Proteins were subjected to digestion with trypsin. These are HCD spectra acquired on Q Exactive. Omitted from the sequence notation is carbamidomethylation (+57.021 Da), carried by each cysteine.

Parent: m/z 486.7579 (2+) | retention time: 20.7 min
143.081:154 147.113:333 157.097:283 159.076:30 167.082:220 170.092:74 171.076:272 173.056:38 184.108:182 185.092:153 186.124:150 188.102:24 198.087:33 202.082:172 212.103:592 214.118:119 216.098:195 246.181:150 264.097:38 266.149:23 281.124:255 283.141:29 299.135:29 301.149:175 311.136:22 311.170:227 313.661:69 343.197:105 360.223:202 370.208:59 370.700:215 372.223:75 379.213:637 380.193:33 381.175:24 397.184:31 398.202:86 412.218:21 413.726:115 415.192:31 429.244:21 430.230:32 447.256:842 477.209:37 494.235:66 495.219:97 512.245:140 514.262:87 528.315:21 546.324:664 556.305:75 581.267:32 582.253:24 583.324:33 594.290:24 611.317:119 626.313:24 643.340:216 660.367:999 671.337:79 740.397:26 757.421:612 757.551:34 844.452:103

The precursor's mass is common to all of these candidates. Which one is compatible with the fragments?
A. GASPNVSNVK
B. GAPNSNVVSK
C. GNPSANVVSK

Select A (GASPNVSNVK). The matched b and y ions number 10 for A, 3 for B and 2 for C.

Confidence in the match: 99%
Fragment annotation: 660.367 = y6+; 447.256 = y4+; 546.324 = y5+; 379.213 = y7++; 757.421 = y7+; 212.103 = int PN; 147.113 = y1+; 157.097 = int SP-CO; 281.124 = int SPN-H2O; 311.170 = int PNV; 167.082 = int SP-H2O; 643.340 = y6-NH3+; 370.700 = y7-NH3++; 360.223 = y3+; 216.098 = b3+; 184.108 = int PN-CO; 301.149 = int NVS; 202.082 = int SN; 185.092 = int SP; 246.181 = y2+; 186.124 = int NV-CO; 512.245 = int PNVSN; 214.118 = int NV; 611.317 = int PNVSNV; 413.726 = y8-H2O++; 343.197 = y3-NH3+; 844.452 = y8+; 398.202 = int SPNV; 370.208 = y7-H2O++; 198.087 = b3-H2O+; 430.230 = y4-NH3+; 415.192 = int NVSN; 159.076 = int AS; 283.141 = int NVS-H2O; 299.135 = int SPN; 740.397 = y7-NH3+; 188.102 = a3+; 429.244 = y4-H2O+; 528.315 = y5-H2O+